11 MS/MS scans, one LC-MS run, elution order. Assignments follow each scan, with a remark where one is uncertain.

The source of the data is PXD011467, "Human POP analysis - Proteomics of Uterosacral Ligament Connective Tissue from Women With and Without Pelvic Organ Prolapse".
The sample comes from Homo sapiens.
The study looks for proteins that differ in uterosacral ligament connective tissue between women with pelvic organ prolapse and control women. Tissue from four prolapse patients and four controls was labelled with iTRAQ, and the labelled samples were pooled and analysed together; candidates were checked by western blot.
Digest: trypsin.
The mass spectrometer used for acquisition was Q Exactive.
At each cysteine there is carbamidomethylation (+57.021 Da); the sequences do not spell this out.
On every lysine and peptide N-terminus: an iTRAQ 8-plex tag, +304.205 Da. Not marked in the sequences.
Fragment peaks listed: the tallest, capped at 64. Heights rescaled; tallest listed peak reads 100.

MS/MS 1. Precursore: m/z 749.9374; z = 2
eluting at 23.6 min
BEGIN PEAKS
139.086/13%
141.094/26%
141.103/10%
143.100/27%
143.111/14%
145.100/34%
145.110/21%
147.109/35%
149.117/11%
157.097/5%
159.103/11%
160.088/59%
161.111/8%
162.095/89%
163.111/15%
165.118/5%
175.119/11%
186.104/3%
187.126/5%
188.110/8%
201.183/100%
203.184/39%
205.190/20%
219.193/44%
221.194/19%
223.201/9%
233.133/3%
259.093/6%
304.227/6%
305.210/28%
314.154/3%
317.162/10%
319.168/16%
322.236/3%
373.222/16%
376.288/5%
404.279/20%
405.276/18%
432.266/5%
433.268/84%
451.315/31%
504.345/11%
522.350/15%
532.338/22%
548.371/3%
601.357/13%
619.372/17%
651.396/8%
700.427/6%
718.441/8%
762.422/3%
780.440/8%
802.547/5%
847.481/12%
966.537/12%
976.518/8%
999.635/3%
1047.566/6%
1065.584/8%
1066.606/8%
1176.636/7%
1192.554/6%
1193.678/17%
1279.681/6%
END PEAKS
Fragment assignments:
- intact tag, 305.210
- a1, 405.276
- b1, 433.268
- y1, 451.315
- a2, 504.345
- y2, 522.350
- b2, 532.338
- b3-H2O, 601.357
- b3, 619.372
- y3, 651.396
- b4-H2O, 700.427
- b4, 718.441
- y4-H2O, 762.422
- y4, 780.440
- b5, 847.481
- y6, 966.537
- b6, 976.518
- b7, 1047.566
Putative IDs:
1) QVSVEEAK via the M+1 peak (confidence 99%)
Organism: Homo sapiens; Residues the ladder does not order: none

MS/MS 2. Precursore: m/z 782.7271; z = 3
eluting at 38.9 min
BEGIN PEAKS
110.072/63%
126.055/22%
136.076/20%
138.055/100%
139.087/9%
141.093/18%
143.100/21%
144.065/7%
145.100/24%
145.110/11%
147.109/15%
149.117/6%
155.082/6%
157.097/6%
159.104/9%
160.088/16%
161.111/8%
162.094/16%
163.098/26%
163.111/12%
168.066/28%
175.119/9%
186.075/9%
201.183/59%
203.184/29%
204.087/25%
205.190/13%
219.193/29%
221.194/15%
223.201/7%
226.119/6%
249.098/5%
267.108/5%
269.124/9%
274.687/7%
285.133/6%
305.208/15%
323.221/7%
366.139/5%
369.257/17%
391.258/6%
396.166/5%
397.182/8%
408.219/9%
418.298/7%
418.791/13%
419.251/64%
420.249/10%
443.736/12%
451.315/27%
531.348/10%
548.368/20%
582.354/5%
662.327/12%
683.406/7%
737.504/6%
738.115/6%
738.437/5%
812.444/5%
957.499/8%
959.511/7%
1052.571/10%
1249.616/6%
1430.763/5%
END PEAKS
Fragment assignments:
- immonium H, 110.072
- immonium Y, 136.076
- internal-PGN, 269.124
- intact tag, 305.208
- a1, 391.258
- internal-PGNQ, 397.182
- b1, 419.251
- y1, 451.315
- y2, 582.354
- y3, 683.406
- y4, 812.444
- b7, 957.499
- y5, 959.511
Putative IDs:
1) NPGNQAAYEHFETMK via the M+1 peak (confidence 99%)
Organism: Homo sapiens; Residues the ladder does not order: P2-A7, Y8-H10

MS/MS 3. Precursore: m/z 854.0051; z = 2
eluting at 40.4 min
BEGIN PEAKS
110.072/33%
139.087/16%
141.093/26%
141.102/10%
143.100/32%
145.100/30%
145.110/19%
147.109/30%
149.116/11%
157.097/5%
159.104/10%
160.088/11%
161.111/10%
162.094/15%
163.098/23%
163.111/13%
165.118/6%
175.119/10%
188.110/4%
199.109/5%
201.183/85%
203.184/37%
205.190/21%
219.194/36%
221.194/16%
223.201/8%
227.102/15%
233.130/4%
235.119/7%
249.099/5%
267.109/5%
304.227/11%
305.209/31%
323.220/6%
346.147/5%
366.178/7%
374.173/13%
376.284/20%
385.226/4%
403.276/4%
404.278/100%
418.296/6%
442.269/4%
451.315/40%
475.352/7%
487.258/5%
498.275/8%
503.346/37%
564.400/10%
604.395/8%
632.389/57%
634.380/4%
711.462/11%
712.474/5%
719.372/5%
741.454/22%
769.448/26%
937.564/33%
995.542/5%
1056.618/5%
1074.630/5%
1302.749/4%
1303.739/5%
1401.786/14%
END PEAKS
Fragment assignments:
- immonium H, 110.072
- intact tag, 305.209
- internal-VEH, 366.178
- a1, 376.284
- b4++, 385.226
- b1, 404.278
- y1, 451.315
- a2, 475.352
- b6++, 498.275
- b2, 503.346
- y2, 564.400
- a3, 604.395
- b3, 632.389
- y3, 711.462
- a4, 741.454
- b4, 769.448
- y5, 937.564
- b6, 995.542
- y6-H2O, 1056.618
- y6, 1074.630
Putative IDs:
1) VVEHPEFLK via the M+1 peak (confidence 99%)
Residues the ladder does not order: P5-E6

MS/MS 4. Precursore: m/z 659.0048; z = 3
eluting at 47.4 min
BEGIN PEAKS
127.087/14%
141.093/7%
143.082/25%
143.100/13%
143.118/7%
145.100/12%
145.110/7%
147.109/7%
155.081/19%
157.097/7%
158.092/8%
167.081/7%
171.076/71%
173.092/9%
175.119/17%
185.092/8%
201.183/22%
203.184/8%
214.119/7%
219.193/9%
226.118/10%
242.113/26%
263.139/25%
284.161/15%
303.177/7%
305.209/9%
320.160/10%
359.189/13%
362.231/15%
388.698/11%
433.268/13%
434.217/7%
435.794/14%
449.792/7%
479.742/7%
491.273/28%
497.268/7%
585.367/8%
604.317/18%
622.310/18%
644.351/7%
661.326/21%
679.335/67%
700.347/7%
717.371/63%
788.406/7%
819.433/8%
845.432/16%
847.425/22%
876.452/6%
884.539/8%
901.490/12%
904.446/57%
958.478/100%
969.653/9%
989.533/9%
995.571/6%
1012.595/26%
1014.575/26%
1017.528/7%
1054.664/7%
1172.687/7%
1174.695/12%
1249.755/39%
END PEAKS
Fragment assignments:
- internal-GP-CO, 127.087
- internal-P(ox)G-CO, 143.082
- internal-GP, 155.081
- internal-AP(ox)-CO, 157.097
- y1-NH3, 158.092
- internal-P(ox)G, 171.076
- y1, 175.119
- internal-AP(ox), 185.092
- internal-GPA, 226.118
- internal-P(ox)GA, 242.113
- internal-GIP(ox), 284.161
- y3, 303.177
- intact tag, 305.209
- y7++, 359.189
- b1, 362.231
- y4, 434.217
- y10++, 479.742
- b2, 491.273
- y6, 604.317
- b3, 622.310
- b4-H2O, 661.326
- b4, 679.335
- y7-NH3, 700.347
- y7, 717.371
- y8, 788.406
- a6, 819.433
- y9, 845.432
- b6, 847.425
- a7, 876.452
- b7, 904.446
- y10, 958.478
- a8, 989.533
- b8, 1017.528
Putative IDs:
1) GEMGPAGIP(ox)GAP(ox)GLMGAR (confidence 75%)
2) something else (confidence 25%)

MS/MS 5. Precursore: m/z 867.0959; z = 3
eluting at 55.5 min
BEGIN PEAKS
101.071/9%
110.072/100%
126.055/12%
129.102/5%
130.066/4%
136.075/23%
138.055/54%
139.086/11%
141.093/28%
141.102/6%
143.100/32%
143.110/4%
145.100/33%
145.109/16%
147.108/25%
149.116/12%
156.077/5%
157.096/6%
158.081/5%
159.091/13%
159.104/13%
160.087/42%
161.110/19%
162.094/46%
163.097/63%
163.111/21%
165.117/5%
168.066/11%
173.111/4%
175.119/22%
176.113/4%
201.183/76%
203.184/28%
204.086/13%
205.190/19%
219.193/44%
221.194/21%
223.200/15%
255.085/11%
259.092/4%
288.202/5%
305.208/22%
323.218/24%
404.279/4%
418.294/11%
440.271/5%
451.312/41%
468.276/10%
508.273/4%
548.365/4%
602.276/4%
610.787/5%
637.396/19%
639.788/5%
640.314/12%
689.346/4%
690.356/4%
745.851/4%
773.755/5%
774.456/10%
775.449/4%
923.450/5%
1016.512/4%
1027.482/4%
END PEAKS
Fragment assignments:
- immonium Q, 101.071
- immonium H, 110.072
- immonium Y, 136.075
- immonium W, 159.091
- y1, 451.312
- b1, 468.276
- b8-H2O++, 602.276
- y2, 637.396
- b9++, 639.788
- b3, 640.314
- y3, 774.456
Putative IDs:
1) YGDNN(deam)HSQGVNWFHWK via the M+1 peak (confidence 15%)
2) YGDNNHSQGVNWFHWK via the M+2 peak (confidence 15%)
3) YGDN(deam)NHSQGVNWFHWK via the M+1 peak (confidence 10%)
4) something else (confidence 60%)

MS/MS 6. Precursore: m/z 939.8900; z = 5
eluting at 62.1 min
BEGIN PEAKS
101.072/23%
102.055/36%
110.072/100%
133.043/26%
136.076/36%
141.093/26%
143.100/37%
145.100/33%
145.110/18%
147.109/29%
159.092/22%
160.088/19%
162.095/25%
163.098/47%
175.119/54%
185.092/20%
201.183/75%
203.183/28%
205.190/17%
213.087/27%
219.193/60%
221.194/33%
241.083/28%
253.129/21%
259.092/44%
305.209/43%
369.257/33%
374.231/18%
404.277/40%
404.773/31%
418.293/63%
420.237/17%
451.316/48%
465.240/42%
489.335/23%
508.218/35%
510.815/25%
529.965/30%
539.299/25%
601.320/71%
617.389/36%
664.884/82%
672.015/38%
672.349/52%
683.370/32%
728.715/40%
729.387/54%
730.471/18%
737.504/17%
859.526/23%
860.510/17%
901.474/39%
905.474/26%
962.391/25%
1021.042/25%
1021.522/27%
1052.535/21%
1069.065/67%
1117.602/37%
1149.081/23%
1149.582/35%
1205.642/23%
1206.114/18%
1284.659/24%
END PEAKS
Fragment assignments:
- immonium Q, 101.072
- immonium E, 102.055
- immonium H, 110.072
- immonium C(cam), 133.043
- y1, 175.119
- b1++, 369.257
- b2++, 404.773
- b4++, 510.815
- b10+++, 539.299
- b12+++, 601.320
- b14+++, 672.015
- b14+++ iso1, 672.349
- b8++, 683.370
- b16+++, 728.715
- b1, 737.504
- b12++, 901.474
- y18++, 1069.065
- y19++, 1149.081
- y19++ iso1, 1149.582
- y20++, 1205.642
Putative IDs:
1) KAPDAGGCLHADPDLGVLCPTGCQLQEALLQQERPIR via the M+3 peak (confidence 85%)
2) something else (confidence 15%)
Organism: Homo sapiens; Residues the ladder does not order: P3-D4, A5-C8, L9-H10, A11-D12, P13-D14, L15-G16, P20-I36

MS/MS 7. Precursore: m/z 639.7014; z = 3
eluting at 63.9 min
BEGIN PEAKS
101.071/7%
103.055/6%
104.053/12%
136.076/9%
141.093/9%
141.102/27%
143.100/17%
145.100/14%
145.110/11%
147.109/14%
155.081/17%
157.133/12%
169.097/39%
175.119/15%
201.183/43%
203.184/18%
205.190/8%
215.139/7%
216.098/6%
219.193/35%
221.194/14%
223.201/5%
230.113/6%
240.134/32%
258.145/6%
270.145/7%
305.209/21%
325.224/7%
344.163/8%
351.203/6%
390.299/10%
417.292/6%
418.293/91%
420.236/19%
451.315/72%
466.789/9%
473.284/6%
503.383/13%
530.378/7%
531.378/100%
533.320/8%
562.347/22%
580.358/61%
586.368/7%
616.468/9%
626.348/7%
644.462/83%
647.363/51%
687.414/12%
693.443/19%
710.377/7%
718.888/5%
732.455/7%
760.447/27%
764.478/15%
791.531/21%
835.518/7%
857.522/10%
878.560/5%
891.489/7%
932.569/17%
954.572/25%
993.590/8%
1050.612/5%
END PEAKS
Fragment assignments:
- immonium Q, 101.071
- immonium M, 104.053
- y1, 175.119
- intact tag, 305.209
- b1, 420.236
- y4, 473.284
- b2, 533.320
- y5, 586.368
- b3, 647.363
- y6, 687.414
- a4, 732.455
- b4, 760.447
- y8, 857.522
- b5, 891.489
- y9, 954.572
Putative IDs:
1) DLNLMAPGLTIQAVR via the M+1 peak (confidence 99%)
Organism: Homo sapiens; Residues the ladder does not order: G8-L9, Q12-V14

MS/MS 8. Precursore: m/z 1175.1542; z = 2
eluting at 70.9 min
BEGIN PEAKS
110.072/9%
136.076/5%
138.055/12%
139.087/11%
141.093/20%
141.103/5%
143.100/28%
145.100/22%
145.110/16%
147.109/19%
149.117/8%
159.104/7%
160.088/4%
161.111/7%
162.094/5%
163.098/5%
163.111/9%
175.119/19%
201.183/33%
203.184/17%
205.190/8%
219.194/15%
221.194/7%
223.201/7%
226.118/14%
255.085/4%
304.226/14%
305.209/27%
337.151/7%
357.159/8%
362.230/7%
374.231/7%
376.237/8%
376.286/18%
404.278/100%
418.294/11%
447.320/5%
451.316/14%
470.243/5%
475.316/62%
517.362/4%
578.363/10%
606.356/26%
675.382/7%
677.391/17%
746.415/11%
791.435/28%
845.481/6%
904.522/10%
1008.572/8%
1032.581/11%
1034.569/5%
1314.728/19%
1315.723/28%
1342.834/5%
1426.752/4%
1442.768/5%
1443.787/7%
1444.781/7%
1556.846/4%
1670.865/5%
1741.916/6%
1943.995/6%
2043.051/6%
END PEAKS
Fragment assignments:
- y1, 175.119
- internal-QP, 226.118
- intact tag, 305.209
- internal-PQM, 357.159
- a1, 376.286
- b1, 404.278
- a2, 447.320
- internal-PQML, 470.243
- b2, 475.316
- a3, 578.363
- b3, 606.356
- y7, 675.382
- b4, 677.391
- y8, 746.415
- b5, 791.435
- y9, 845.481
- b6, 904.522
- b7, 1032.581
- y13, 1314.728
- y13 iso1, 1315.723
- y14, 1442.768
Putative IDs:
1) VAMANIQPQMLVAGATSIAR via the M+3 peak (confidence 90%)
2) VAMANIQPQ(deam)MLVAGATSIAR via the M+2 peak (confidence 5%)
Organism: Homo sapiens; Residues the ladder does not order: P8-L11, G14-A19

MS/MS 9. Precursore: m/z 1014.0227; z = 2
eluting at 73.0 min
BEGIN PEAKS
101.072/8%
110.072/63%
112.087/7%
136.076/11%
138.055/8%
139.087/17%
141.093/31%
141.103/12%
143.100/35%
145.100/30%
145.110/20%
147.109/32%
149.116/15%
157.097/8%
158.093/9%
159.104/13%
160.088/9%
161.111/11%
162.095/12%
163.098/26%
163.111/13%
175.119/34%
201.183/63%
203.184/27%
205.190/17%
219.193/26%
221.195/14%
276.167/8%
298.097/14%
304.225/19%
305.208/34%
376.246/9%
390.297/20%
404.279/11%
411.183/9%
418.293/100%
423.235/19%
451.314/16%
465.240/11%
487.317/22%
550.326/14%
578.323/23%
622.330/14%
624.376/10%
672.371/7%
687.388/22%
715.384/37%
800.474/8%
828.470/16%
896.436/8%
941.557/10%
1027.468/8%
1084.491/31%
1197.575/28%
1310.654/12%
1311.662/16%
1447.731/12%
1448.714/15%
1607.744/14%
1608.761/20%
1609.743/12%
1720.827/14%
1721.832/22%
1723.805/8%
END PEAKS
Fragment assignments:
- immonium H, 110.072
- immonium R-NH3, 112.087
- y1-NH3, 158.093
- y1, 175.119
- y2, 276.167
- internal-CH, 298.097
- a1, 390.297
- internal-CHL, 411.183
- b1, 418.293
- y3, 423.235
- a2, 550.326
- b2, 578.323
- b8++, 622.330
- a3, 687.388
- b3, 715.384
- a4, 800.474
- b4, 828.470
- y7, 896.436
- b5, 941.557
- y8, 1027.468
- y9, 1084.491
- y10, 1197.575
- y11, 1310.654
- y11 iso1, 1311.662
- y12, 1447.731
- y13, 1607.744
- y13 iso1, 1608.761
Putative IDs:
1) LCHLLGMNVMEFTR via the M+2 peak (confidence 99%)
Organism: Homo sapiens; Residues the ladder does not order: V9-E11

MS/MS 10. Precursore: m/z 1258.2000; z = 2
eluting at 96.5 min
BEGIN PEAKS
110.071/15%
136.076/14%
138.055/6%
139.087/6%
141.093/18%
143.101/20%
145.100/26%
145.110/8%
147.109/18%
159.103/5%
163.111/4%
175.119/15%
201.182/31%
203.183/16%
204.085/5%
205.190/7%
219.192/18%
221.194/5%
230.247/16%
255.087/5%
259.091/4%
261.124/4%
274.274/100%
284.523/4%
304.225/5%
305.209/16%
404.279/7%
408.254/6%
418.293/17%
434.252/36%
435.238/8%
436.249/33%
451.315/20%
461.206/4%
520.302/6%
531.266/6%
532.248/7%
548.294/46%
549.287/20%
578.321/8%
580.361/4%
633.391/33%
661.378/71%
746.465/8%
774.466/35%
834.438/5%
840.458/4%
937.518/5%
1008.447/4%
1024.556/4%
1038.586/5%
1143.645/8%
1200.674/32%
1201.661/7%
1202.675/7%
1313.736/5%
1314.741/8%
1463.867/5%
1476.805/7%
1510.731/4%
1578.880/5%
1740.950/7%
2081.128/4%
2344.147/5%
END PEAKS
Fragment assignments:
- immonium Y, 136.076
- y1, 175.119
- internal-PY, 261.124
- intact tag, 305.209
- b1, 434.252
- y3, 435.238
- a2, 520.302
- b2-NH3, 531.266
- y4-NH3, 532.248
- b2, 548.294
- y4, 549.287
- a3, 633.391
- b3, 661.378
- a4, 746.465
- b4, 774.466
- y7, 834.438
- b5, 937.518
- b6, 1038.586
- y10, 1143.645
- y11, 1200.674
- b7, 1201.661
- b7 iso1, 1202.675
- y12, 1313.736
- b8, 1314.741
- y13, 1476.805
- y15, 1740.950
- y18, 2081.128
Putative IDs:
1) ENLIYTYIGPVLVSVNPYR via the M+1 peak (confidence 99%)
Organism: Homo sapiens; Residues the ladder does not order: P10-L12, V13-V15, P17-Y18

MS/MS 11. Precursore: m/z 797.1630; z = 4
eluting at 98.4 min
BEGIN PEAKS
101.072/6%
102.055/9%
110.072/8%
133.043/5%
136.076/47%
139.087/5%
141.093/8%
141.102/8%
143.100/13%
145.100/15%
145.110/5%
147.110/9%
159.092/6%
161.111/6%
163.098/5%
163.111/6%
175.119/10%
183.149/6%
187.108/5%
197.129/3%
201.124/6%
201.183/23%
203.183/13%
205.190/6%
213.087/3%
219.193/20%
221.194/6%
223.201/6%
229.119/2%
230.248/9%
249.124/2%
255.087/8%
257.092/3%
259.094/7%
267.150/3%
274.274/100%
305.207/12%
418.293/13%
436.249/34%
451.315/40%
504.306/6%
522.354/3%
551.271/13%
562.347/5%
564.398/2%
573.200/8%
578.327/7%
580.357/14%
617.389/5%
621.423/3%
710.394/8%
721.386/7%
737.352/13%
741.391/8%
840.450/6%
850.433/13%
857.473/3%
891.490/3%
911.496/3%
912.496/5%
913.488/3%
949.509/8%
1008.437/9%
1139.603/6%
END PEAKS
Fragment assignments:
- immonium Q, 101.072
- immonium E, 102.055
- immonium C(cam), 133.043
- immonium W, 159.092
- intact tag, 305.207
- b1, 436.249
- y1, 451.315
- b2, 551.271
- y4, 710.394
- b3, 737.352
- b4, 850.433
- y5, 857.473
- b5, 949.509
Putative IDs:
1) MDWLVPATCEPIQSVFFFSGDK via the M+3 peak (confidence 90%)
Organism: Homo sapiens; Residues the ladder does not order: P6-F17, S19-D21